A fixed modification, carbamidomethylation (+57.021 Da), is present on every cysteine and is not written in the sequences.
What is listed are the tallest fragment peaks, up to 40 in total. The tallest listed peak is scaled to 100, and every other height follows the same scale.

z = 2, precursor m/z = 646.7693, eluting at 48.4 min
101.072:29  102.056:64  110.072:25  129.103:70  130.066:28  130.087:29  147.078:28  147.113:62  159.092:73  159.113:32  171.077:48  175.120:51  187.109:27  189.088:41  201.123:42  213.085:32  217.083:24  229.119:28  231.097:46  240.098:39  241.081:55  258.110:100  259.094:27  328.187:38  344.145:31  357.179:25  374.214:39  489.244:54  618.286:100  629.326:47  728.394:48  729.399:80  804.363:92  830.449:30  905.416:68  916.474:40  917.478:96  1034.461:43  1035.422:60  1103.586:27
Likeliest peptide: EEETWEDAQR (90%)
Modifications: none | Calculated mass: 1291.5317 Da | Explained intensity: 39% | Protein match: NADH dehydrogenase [ubiquinone] 1 beta subcomplex subunit 11, mitochondrial (NDUFB11, A0A8V0X535) | Order taken from the database: A8-Q9
Assignments:
175.12: y1
374.21: y3
489.24: y4
618.29: y5
804.36: y6
905.42: y7
1034.46: y8
259.09: b2
241.08: b2-H2O
102.06: a1
231.10: a2
101.07: immonium Q
159.09: immonium W

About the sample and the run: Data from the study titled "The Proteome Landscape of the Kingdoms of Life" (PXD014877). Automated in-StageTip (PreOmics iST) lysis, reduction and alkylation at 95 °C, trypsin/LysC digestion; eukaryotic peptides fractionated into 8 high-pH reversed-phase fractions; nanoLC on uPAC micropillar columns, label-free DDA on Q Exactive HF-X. Sample conditions: organism: Gallus gallus; fraction: high-pH fraction 7. The enzyme used for digestion was trypsin. Method used for fragmentation: HCD.